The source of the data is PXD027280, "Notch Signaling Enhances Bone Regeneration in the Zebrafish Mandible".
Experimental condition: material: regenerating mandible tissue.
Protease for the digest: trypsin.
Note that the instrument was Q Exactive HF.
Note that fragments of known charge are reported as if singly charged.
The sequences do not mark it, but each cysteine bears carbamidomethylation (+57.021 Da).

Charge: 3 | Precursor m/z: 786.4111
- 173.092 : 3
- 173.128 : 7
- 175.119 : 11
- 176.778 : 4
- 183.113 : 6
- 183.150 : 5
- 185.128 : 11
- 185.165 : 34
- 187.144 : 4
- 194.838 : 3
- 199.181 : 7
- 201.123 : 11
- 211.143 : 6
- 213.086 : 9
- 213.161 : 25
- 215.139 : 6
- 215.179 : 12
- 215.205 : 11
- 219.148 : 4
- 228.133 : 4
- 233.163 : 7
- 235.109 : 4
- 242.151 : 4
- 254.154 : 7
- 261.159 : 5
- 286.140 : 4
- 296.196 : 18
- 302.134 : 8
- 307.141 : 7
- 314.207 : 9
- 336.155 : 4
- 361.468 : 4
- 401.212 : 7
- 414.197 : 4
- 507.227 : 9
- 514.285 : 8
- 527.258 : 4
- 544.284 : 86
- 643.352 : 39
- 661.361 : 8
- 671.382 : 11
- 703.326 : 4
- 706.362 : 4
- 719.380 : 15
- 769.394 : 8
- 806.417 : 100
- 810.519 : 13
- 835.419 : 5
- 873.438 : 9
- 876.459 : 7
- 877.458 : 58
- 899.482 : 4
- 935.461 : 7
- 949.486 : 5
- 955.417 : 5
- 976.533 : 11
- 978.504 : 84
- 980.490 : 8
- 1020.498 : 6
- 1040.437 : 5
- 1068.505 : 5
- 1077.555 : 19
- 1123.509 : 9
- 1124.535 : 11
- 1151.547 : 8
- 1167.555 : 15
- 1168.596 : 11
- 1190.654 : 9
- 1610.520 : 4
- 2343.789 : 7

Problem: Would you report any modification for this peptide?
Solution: Modifications to report: none.

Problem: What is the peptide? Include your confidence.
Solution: VITAEFPDFFLVTAYVPNASR [very strong]

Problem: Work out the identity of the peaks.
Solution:
mz,ion
175.119,y1
544.284,y5
643.352,y6
806.417,y7
877.458,y8
978.504,y9
1077.555,y10
1190.654,y11
213.161,b2
314.207,b3
514.285,b5
661.361,b6
873.438,b8
1020.498,b9
1167.555,b10
527.258,y5-NH3
296.196,b3-H2O
185.165,a2
173.092,internal-TA
173.128,internal-VT-CO
183.113,internal-VT-H2O
187.144,internal-IT-CO
201.123,internal-VT
213.086,internal-PD
215.139,internal-IT
233.163,internal-FL-CO
235.109,internal-AY
261.159,internal-FL
302.134,internal-TAE
336.155,internal-TAY
507.227,internal-FPDF
719.380,internal-PDFFLV

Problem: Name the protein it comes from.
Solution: DNA repair nuclease APEX1 (apex1, A0MTA1), residues 150 to 170.

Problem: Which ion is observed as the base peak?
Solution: The peak at m/z 806.417 belongs to y7, i.e. the last 7 residues (YVPNASR), charge 1+.